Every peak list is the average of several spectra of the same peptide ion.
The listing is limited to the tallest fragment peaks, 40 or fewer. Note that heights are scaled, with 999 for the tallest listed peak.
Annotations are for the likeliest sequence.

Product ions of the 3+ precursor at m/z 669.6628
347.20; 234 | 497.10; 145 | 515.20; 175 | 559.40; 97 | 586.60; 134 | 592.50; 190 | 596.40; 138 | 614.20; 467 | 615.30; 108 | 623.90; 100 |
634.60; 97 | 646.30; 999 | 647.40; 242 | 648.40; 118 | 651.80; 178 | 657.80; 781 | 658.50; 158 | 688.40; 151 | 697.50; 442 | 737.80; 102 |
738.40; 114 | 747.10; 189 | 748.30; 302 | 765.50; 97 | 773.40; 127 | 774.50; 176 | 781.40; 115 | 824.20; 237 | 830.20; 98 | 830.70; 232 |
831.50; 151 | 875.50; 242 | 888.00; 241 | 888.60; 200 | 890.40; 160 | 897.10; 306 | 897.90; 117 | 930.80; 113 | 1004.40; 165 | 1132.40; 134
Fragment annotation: y3 at 347.20; b5 at 515.20; y10(2+) at 559.40; b6 at 614.20; b6 M+1 at 615.30; y11(2+) at 623.90; y6 at 646.30; y6 M+1 at 647.40; y12-H2O(2+) at 688.40; y12(2+) at 697.50; y13-H2O(2+) at 737.80; y13(2+) at 747.10; b14(2+) at 765.50; y14-H2O(2+) at 773.40; y7 at 774.50; y8 at 875.50; y16-H2O(2+) at 888.00; b8 at 890.40; y16(2+) at 897.10; b17(2+) at 930.80; y9 at 1004.40; b10 at 1132.40
Proposed sequence: DVQTAVFEIETQPAMAEK (confidence 0.99)
Modifications: none | Molecular formula: C87H139N21O31S | From protein: Acetolactate synthase isozyme 1 large subunit (ilvB, P08142) | Species: Escherichia coli | Order not fixed by the main ion series: D1-V2, Q3-A5, P13-A14, A16-E17

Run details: The sample was sourced from Escherichia coli. Ion dissociation was performed by CID. Fragments were measured at unit resolution, so match them within 0.5 m/z.